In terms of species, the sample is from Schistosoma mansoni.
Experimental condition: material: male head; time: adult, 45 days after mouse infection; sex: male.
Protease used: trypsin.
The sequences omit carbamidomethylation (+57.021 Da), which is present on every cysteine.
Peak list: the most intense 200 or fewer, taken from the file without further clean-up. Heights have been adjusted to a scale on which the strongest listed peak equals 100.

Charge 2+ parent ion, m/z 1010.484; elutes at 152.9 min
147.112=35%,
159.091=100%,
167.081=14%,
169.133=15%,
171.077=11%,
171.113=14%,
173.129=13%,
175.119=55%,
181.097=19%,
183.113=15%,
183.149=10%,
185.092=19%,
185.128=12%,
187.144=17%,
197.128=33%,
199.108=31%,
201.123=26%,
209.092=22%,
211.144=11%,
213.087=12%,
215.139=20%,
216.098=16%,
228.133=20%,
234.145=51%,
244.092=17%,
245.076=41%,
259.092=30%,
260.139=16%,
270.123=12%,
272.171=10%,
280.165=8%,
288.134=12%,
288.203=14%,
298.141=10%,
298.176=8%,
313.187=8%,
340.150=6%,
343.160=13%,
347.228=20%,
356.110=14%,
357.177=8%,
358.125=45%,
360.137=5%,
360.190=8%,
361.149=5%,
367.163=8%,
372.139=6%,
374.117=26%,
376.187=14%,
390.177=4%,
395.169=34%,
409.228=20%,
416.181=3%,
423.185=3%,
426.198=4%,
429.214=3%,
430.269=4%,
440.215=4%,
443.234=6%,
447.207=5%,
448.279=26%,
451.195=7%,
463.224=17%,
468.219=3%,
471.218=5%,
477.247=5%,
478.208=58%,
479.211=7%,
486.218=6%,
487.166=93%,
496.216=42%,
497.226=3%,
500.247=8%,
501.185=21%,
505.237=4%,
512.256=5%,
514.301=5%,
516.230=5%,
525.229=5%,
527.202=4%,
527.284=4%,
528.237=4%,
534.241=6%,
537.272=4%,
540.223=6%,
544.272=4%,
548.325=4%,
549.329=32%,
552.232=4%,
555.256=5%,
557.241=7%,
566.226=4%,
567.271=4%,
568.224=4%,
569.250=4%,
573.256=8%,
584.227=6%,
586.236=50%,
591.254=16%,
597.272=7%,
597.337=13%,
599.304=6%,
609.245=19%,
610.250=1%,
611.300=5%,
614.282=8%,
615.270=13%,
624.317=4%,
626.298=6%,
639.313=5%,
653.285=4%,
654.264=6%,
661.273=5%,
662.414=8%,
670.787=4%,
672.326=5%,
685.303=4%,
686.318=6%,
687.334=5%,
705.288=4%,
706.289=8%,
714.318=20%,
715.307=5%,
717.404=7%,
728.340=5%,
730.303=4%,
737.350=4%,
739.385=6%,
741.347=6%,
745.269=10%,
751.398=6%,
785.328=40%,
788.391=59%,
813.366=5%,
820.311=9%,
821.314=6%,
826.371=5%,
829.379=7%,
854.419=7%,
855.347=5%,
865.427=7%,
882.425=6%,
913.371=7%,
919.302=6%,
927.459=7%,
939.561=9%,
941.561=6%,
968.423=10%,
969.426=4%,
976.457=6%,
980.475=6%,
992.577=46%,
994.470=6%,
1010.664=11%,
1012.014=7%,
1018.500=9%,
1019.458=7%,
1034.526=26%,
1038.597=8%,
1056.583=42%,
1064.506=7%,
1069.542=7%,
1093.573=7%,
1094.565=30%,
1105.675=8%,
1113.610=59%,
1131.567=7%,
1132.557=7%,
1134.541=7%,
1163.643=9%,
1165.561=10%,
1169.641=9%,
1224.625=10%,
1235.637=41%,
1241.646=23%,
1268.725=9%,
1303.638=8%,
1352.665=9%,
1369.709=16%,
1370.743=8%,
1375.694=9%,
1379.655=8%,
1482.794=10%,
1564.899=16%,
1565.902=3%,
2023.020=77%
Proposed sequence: EPWTMNNLNEELTTISK 0.99
Chemical formula: C87H138N22O31S | Calculated mass: 2018.9619 Da | Matched intensity: 19% | Backbone bonds with an ion: 8 of 16 | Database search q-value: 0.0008
What each peak is: 147.112: y1; 234.145: y2; 347.228: y3; 448.279: y4; 549.329: y5; 662.414: y6; 1034.526: y9; 1375.694: y12; 430.269: y4-H2O; 209.092: b2-H2O; 395.169: b3-H2O; 496.216: b4-H2O; 855.347: b7-H2O; 968.423: b8-H2O; 199.108: a2; 357.177: int LNE; 360.137: int MNN; 471.218: int NLNE; 486.218: int LNEE; 516.230: int PWTM; 159.091: imm. W; 969.426: b8-H2O M+1